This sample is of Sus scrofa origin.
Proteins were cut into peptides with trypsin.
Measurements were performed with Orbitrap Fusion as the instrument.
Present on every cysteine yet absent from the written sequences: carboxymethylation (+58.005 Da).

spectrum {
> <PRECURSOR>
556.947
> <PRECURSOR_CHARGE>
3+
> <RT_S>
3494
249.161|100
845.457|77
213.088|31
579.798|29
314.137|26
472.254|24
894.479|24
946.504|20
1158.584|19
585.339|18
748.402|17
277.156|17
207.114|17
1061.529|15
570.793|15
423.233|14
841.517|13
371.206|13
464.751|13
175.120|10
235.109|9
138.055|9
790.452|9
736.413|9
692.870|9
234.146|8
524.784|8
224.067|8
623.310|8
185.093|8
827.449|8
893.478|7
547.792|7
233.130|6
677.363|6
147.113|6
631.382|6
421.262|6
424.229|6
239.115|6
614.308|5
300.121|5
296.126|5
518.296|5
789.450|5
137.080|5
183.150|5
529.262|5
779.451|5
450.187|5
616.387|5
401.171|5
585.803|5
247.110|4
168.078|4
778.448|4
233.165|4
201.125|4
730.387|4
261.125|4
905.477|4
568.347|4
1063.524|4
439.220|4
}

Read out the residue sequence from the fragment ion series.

The precursor, m/z 556.947 with charge state 3+, has neutral mass 1667.819 Da.

From a start of water plus a proton (19.018), the y ions read from the C-terminal end:
y1 147.113: +128.095 = K
y2 234.146: +87.033 = S
y3 371.206: +137.060 = H
y4 472.254: +101.048 = T
y5 585.339: +113.085 = L/I
y6 748.402: +163.063 = Y
y7 845.457: +97.055 = P
y8 946.504: +101.047 = T
y9 1061.529: +115.025 = D
y10 1158.584: +97.055 = P
Intact peptide (MH+) less the final y ion: 510.24 = a stretch of undetermined residues

Starting from a proton (1.007), the b series reads from the N-terminus:
b2 277.156: +276.149 = maybe L/I + Y; order not shown
b3 424.229: +147.073 = F

b 424.229 plus y 1158.584 differs from the neutral mass plus two protons by 87.02 = S

Putting the steps together: {276.149}FSPDTPYLTHSK. This is not a full sequence. I and L are not distinguished.

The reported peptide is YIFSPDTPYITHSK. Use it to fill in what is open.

276.149 Da is YI, whose residues add up to 276.147.
Peptide mass: 1667.820 Da (calculated).

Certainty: 99%
Fragment matches:
y1 147.11
internal SP 185.09
internal FS-CO 207.11
internal PD 213.09
internal PY-CO 233.13
y2 234.15
internal FS 235.11
internal TH 239.12
a2 249.16
internal PY 261.13
b2 277.16
internal PDT-H2O 296.13
internal SPD 300.12
internal PDT 314.14
y3 371.21
internal SPDT 401.17
y7++ 423.23
b3 424.23
y8-H2O++ 464.75
y4 472.25
y10-H2O++ 570.79
y10++ 579.80
y5 585.34
y11-H2O++ 614.31
y11++ 623.31
y6-H2O 730.39
y6 748.40
y7-H2O 827.45
y7 845.46
y8 946.50
y9 1061.53
y10 1158.58